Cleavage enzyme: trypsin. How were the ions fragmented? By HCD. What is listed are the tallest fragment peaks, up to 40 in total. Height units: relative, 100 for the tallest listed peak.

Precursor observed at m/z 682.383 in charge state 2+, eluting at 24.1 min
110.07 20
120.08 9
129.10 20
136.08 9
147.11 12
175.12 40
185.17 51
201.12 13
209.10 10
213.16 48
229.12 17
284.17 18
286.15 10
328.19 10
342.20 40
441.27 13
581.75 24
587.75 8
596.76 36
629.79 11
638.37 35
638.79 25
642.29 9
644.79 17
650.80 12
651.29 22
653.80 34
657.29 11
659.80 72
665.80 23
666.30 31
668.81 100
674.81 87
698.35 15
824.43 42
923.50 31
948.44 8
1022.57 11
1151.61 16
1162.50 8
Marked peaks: 147.11 [y1+] | 284.17 [y2+] | 638.37 [y6+] | 824.43 [y8+] | 923.50 [y9+] | 1022.57 [y10+] | 1151.61 [y11+] | 213.16 [b2+] | 342.20 [b3+] | 441.27 [b4+] | 129.10 [y1-H2O+] | 185.17 [a2+] | 328.19 [VEV internal] | 110.07 [H immonium]
Suggested sequence: IVEVVGEPASVHK 99%
Mods: none
Theoretical neutral mass: 1362.7507 Da
Share of listed intensity explained: 36%
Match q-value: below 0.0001
Order taken from the database: I1-V2, G6-E7, P8-V11